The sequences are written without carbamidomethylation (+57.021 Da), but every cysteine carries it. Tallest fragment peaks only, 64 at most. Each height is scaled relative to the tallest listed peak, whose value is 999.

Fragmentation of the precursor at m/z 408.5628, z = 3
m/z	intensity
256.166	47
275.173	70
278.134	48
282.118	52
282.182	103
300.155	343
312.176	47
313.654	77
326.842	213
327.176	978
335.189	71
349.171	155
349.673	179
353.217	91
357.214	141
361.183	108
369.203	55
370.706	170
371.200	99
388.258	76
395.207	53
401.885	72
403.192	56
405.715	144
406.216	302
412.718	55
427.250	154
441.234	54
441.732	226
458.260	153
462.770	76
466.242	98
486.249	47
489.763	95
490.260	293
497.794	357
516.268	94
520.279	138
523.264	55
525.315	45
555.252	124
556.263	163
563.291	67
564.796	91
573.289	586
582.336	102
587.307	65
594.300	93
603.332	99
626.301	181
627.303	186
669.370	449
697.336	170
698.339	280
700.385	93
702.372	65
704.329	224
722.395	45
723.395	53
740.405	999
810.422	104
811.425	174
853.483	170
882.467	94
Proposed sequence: ALDAIASGHLQK
Assignment confidence: very high, 99%
Molecular formula: C53H90N16O17 | Calculated monoisotopic mass: 1222.6670 Da | Mass error: -0.3 ppm | Bonds covered: 9 of 11 | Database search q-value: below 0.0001 | Species: Myxococcus xanthus
Peak annotations:
- 275.173: y2
- 388.258: y3
- 525.315: y4
- 582.336: y5
- 669.370: y6
- 335.189: y6^2
- 740.405: y7
- 370.706: y7^2
- 853.483: y8
- 427.250: y8^2
- 462.770: y9^2
- 520.279: y10^2
- 300.155: b3
- 371.200: b4
- 722.395: y7-18
- 256.166: int AIA
- 282.118: int SGH
- 395.207: int SGHL
Probable second peptide in the scan: LMGFGHR/2 at m/z 409.21, with y2 312.176, y3 369.203, y4 516.268, y5 573.289, y6 704.329

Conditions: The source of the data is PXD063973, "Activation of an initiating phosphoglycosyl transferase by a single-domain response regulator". The sample is from Myxococcus xanthus DK 1622. Sample conditions: strain: DK1622 background; material: cells. The peptides result from digestion with trypsin. The fragmentation method was HCD, and the measurements were made on Orbitrap Exploris 480.